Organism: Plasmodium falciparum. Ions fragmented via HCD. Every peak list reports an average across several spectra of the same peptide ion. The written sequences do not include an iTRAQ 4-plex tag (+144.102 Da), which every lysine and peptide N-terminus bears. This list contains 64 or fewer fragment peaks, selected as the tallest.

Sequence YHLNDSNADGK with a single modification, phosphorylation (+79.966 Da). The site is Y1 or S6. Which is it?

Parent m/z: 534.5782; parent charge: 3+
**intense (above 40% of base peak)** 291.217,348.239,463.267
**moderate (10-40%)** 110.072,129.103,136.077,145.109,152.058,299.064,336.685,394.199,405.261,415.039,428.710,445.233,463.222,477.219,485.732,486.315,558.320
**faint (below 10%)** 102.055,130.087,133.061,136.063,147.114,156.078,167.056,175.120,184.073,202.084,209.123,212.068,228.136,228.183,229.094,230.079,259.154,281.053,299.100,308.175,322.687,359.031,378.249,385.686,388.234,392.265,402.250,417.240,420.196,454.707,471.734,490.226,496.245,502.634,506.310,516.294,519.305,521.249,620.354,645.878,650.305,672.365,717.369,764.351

Localized to S6: YHLNDS(ph)NADGK. Ion evidence (b4^2 at 336.685, b5^2 at 394.199 and b2 at 445.233) fits S6, not Y1.

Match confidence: 0.99
Fragment ions:
- y2, 348.239
- y1, 291.217
- y3, 463.267
- b2, 445.233
- Imm-Y, 136.077
- Imm-H, 110.072
- whole tag, 145.109
- b4^2, 336.685
- b6-98^2, 428.710
- b5^2, 394.199
- b7-98^2, 485.732
- b3, 558.320
- b4, 672.365
- internal ND, 230.079
- b1, 308.175
- y4-18, 516.294
- y6-98, 717.369
- internal ND-28, 202.084
- a2, 417.240
- internal LN, 228.136
- b8-98^2, 521.249
- b5-17^2, 385.686